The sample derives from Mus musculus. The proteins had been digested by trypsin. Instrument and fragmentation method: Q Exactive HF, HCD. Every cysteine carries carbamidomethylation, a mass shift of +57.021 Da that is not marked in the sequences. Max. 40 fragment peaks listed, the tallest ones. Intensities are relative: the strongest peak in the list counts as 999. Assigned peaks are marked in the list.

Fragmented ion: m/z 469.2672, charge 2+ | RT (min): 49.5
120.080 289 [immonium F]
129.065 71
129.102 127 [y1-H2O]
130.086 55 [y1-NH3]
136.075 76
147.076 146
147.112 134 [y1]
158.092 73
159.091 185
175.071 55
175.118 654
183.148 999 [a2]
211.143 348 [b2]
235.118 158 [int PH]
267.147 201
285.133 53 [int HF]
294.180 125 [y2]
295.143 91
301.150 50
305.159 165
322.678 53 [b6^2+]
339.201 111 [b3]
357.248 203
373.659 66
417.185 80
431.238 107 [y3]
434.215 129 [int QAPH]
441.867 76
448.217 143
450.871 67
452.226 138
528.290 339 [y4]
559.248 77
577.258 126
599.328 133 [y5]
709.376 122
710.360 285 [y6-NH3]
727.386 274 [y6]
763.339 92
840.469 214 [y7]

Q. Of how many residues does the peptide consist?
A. A total of 8 residues.

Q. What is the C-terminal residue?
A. Lysine [K].

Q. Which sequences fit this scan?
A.
- PIQAPHFK (high)

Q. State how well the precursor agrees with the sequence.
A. The calculated value is m/z 469.2663, and the resulting error is +1.8 ppm.